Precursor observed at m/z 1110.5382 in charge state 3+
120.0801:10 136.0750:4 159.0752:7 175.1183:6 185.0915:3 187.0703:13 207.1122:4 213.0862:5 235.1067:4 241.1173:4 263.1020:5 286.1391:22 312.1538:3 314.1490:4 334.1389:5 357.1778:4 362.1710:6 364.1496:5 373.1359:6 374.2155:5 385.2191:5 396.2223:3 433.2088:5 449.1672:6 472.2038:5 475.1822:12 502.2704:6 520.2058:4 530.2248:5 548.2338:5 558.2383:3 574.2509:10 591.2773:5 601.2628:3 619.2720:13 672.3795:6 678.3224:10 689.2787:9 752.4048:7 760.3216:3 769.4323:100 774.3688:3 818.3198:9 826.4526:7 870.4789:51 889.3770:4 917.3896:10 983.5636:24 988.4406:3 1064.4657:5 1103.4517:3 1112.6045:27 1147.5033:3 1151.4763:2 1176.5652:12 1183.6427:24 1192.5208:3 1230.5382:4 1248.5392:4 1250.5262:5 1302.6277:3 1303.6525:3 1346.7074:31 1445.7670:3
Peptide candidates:
1. DAVFDAPDFDVDEVFTTVYAEITPGLQAQR | secure, 99%
Monoisotopic mass: 3328.5776 Da; Mass error: +4.6 ppm; Intensity explained: 78%; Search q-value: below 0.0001; Protein: 3-methyl-2-oxobutanoate dehydrogenase subunit alpha (bkdA, P9WIS3)
Peak annotations:
769.4323: y7
870.4789: y8
1346.7074: y12
1112.6045: y10
983.5636: y9
1183.6427: y11
286.1391: b3
619.2720: b6
187.0703: b2
475.1822: int PDFD
574.2509: int PDFDV
120.0801: immonium F
689.2787: int PDFDVD
159.0752: a2
752.4048: y7-NH3
362.1710: int VFD
175.1183: y1
672.3795: y6
502.2704: y4
548.2338: b5
530.2248: b5-H2O
364.1496: int YAE
334.1389: int FDA
263.1020: int FD
591.2773: a6
374.2155: y3
433.2088: b4
385.2191: y7^2
213.0862: int PD
235.1067: int YA
136.0750: immonium Y
207.1122: int YA-CO
1445.7670: y13
601.2628: b6-H2O
396.2223: int PGLQ
185.0915: int PD-CO
1192.5208: b11

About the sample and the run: This one is from Mycobacterium tuberculosis H37Rv. Cultures induced with anhydrotetracycline 36 h, labelled with azidohomoalanine 12 h; newly synthesized proteins captured on alkyne click-chemistry resin, on-column trypsin digestion; label-free LC-MS/MS on Orbitrap Eclipse. The digest was prepared with trypsin. MS used: Orbitrap Eclipse.